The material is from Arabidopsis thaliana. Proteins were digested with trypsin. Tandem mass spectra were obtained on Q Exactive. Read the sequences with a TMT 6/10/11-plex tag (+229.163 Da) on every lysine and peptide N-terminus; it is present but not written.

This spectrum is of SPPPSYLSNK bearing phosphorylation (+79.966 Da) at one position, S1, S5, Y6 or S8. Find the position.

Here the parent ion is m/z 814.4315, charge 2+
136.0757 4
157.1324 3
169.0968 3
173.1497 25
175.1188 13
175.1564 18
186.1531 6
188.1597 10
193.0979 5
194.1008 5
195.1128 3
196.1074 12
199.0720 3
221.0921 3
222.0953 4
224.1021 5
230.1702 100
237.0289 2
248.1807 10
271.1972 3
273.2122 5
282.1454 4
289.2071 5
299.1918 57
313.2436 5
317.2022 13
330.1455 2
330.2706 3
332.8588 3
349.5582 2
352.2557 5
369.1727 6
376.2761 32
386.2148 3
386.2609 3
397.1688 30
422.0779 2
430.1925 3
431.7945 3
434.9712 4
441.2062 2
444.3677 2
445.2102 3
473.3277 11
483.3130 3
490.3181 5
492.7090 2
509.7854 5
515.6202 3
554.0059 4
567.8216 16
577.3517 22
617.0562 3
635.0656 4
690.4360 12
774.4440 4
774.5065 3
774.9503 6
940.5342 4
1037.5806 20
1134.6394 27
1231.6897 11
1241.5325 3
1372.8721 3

The modification resides on S1; written in full, S[+79.9663]PPPSYLSNK. The ions b1 at 397.1688, y7 at 1037.5806 and y8 at 1134.6394 fit S1 and not S5. Checked against b1 at 397.1688, y7 at 1037.5806 and y8 at 1134.6394: S1 fits, no fit for Y6. Compatible with b1 at 397.1688, y3 at 577.3517 and y8 at 1134.6394: S1. Not compatible: S8.

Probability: 99%
Identified fragments: 230.1702: cleaved tag | 376.2761: y1 | 397.1688: b1 | 1134.6394: y8 | 577.3517: y3 | 1037.5806: y7 | 567.8216: y8^2+ | 690.4360: y4 | 1231.6897: y9 | 369.1727: a1 | 490.3181: y2 | 136.0757: immonium Y | 282.1454: int PPS | 940.5342: y6 | 445.2102: int PPSY